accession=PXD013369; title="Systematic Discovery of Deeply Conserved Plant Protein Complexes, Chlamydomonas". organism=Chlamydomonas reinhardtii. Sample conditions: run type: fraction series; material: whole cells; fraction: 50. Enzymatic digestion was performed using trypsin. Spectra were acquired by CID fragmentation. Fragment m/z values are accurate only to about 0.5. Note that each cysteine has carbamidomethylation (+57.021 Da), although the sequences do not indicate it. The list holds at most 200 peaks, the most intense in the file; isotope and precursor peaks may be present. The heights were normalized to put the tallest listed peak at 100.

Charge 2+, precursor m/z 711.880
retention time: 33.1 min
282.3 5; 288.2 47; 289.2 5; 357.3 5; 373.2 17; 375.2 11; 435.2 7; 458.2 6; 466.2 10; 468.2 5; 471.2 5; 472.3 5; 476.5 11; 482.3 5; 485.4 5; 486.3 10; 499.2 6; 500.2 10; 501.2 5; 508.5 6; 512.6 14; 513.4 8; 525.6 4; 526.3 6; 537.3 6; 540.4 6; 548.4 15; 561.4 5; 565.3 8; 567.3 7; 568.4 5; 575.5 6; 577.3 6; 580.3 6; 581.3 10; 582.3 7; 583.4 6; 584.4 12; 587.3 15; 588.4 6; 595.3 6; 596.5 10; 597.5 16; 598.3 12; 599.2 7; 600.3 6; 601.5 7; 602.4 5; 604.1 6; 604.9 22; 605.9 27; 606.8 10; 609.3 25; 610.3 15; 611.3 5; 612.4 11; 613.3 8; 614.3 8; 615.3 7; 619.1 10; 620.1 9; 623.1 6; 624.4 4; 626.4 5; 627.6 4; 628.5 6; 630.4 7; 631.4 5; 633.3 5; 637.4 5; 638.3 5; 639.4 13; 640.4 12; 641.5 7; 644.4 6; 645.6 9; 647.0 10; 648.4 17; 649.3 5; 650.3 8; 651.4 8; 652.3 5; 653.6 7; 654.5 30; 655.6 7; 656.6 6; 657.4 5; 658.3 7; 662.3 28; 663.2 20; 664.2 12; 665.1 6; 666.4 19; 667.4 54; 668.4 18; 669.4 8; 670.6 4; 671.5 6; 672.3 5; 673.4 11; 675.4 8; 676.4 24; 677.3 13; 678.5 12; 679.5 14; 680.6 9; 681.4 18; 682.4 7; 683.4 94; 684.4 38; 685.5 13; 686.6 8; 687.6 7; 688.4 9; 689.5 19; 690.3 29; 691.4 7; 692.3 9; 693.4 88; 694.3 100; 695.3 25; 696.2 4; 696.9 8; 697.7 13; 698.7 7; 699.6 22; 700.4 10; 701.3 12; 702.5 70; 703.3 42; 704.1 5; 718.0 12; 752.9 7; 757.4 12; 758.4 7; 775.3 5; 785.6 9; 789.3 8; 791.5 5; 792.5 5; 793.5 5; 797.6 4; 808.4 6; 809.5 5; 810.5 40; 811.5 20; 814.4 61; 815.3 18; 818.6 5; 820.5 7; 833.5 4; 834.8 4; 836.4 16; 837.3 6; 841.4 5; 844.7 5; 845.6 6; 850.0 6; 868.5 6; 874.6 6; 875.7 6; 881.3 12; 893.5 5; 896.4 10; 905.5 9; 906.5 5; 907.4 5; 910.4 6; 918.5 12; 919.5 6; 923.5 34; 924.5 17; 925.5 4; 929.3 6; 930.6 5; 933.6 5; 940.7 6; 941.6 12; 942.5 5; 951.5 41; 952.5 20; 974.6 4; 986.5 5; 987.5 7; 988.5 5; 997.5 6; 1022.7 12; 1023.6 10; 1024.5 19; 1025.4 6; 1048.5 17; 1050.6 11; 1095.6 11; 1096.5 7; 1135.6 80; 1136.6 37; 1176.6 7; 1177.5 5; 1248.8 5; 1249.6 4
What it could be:
* VLCVHGGLSPDIR, confident, 99%
Modifications: only the fixed ones | Chemical formula: C61H103N19O18S | Calculated mass: 1421.7449 Da | Explained intensity: 32% | Bonds covered: 9 of 12 | Source protein: Serine/threonine-protein phosphatase (CHLRE_06g308350v5, A8IMP0) | Taxon: Chlamydomonas reinhardtii | Measured neutral mass: 1421.745 Da | Order not shown by the fragments: V1-L2, P10-D11, I12-R13
Peak labels: 288.2 (y2), 373.2 (b3), 472.3 (b4), 482.3 (y4-H2O), 500.2 (y4), 581.3 (a5), 587.3 (y5), 588.4 (y5 isotope), 605.9 (y11^2+), 609.3 (b5), 648.4 (b6-H2O), 649.3 (b6-H2O isotope), 666.4 (b6), 683.4 (y6-NH3), 684.4 (y6-NH3 isotope), 700.4 (y6), 702.5 (parent-H2O^2+), 757.4 (y7), 758.4 (y7 isotope), 814.4 (y8), 815.3 (y8 isotope), 836.4 (b8), 837.3 (b8 isotope), 905.5 (b9-H2O), 906.5 (b9-H2O isotope), 923.5 (b9), 924.5 (b9 isotope), 951.5 (y9), 952.5 (y9 isotope), 1050.6 (y10), 1135.6 (b11), 1136.6 (b11 isotope)